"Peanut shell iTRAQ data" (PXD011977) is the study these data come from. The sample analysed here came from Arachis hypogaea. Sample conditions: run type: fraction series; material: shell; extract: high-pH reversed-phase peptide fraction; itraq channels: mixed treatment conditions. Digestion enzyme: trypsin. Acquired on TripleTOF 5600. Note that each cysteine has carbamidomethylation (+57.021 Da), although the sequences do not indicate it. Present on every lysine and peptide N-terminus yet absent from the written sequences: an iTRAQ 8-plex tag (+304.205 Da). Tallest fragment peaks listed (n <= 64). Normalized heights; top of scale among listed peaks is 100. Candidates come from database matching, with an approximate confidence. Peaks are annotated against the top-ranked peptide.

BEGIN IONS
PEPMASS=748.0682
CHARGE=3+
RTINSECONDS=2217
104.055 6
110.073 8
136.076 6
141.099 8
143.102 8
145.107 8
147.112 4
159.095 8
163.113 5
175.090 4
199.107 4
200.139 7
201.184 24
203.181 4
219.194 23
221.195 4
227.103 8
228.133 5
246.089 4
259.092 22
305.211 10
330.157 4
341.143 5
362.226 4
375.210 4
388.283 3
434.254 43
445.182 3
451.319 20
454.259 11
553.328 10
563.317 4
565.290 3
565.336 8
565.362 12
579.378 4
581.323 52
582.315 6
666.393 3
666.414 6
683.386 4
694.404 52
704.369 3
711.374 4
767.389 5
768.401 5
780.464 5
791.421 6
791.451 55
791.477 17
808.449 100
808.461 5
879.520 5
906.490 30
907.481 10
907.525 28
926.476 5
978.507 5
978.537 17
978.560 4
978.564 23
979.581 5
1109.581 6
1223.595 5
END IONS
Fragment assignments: 451.32 = y1+, 565.36 = y2+, 791.45 = y4+, 906.49 = y5+, 434.25 = b1+, 581.32 = b2+, 694.40 = b3+, 808.45 = b4+, 907.53 = b5+, 978.56 = b6+, 1109.58 = b7+, 563.32 = b2-H2O+, 791.42 = b4-NH3+, 553.33 = a2+, 666.41 = a3+, 879.52 = a5+, 199.11 = internal PE-CO, 200.14 = internal IN-CO, 227.10 = internal PE, 228.13 = internal IN, 246.09 = internal MN, 341.14 = internal PEN, 104.06 = M immonium, 305.21 = whole tag
Proposed peptide: EFINVAMNIDPENK
Est. probability: 0.99
Mods: only the fixed ones | Calculated mass: 2241.1925 Da | Precursor error: -4.3 ppm | Neutral mass: 2241.183 Da | Stretches of unproven order: N8-I9, P11-E12